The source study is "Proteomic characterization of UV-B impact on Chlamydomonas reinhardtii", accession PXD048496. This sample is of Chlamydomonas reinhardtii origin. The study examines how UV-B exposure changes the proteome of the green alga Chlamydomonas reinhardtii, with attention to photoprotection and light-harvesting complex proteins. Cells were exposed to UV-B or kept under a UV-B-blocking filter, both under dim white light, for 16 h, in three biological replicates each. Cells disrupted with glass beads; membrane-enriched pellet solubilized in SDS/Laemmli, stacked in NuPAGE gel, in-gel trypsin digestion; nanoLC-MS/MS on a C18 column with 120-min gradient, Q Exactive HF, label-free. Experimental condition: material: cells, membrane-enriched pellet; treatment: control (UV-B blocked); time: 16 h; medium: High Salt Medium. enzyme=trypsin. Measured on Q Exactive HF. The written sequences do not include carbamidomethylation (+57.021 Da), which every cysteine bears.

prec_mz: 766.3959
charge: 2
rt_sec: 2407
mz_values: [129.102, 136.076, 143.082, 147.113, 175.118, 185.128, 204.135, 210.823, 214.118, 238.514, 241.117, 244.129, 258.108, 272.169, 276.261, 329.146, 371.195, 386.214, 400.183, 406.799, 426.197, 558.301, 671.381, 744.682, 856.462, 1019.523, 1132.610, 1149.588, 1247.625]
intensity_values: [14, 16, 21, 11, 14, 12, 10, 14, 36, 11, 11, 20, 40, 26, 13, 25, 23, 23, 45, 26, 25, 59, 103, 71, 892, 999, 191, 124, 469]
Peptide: AAAADLYGQLTAGGPR [99%]
Calculated mass: 1530.7791 Da
Intensity explained: 89%
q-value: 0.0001
Species: Chlamydomonas reinhardtii
Neutral mass: 1530.777 Da
Stretches of unproven order: G8-Q9, T11-A12
Interpreted peaks: 136.076 immonium Y, 143.082 b2, 175.118 y1, 214.118 b3, 258.108 AAD internal, 272.169 y2, 329.146 AAAD internal, 371.195 AADL internal, 386.214 y4, 400.183 b5, 558.301 y6, 671.381 y7, 856.462 y9, 1019.523 y10, 1132.610 y11, 1247.625 y12